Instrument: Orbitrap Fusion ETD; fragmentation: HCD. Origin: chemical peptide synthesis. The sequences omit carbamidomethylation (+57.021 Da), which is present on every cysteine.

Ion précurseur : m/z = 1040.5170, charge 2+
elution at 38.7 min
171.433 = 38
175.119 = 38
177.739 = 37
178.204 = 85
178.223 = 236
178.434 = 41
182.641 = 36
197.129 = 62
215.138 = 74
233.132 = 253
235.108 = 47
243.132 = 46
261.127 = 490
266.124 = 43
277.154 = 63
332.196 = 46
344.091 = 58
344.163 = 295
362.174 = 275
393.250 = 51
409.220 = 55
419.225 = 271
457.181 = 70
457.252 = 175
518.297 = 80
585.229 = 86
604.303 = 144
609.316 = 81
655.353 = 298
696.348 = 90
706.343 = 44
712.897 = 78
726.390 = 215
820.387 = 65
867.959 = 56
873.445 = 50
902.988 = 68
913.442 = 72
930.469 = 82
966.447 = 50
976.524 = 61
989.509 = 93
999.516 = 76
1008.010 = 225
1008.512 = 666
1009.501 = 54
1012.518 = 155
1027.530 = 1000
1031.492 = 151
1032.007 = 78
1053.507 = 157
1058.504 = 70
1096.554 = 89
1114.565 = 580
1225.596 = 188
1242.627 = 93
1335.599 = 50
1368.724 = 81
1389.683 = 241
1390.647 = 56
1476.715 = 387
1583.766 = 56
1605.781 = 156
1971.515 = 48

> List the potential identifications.
M[+15.9949]LTLESFQSPGFAHVSGQK, 99%

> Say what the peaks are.
y3 = 332.196, y4 = 419.225, y5 = 518.297, y6 = 655.353, y7 = 726.390, y8 = 873.445, y9 = 930.469, y10 = 1027.530, y11 = 1114.565, y12 = 1242.627, y13 = 1389.683, y14 = 1476.715, y15 = 1605.781, b2 = 261.127, b3 = 362.174, b5 = 604.303, b8 = 966.447, b9 = 1053.507, y9-17 = 913.442, y10-18 = 1009.501, y11-18 = 1096.554, y12-17 = 1225.596, b2-64 = 197.129, b3-18 = 344.163, b4-18 = 457.252, b7-18 = 820.387, a2 = 233.132, p-64^2 = 1008.512, p-18^2 = 1031.492, p-17^2 = 1032.007, internal-LT = 215.138, internal-SF = 235.108, internal-LE = 243.132, internal-PGFAHV = 609.316

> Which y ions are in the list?
y3, y4, y5, y6, y7, y8, y9, y10, y11, y12, y13, y14 and y15.

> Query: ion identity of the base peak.
Assignment for m/z 1027.530: y10, i.e. the last 10 residues (PGFAHVSGQK), charge 1+.

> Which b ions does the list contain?
b2, b3, b5, b8 and b9.

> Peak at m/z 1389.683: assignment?
The peak at m/z 1389.683 is the ion y13, which here means the last 13 residues (FQSPGFAHVSGQK), charge 1+.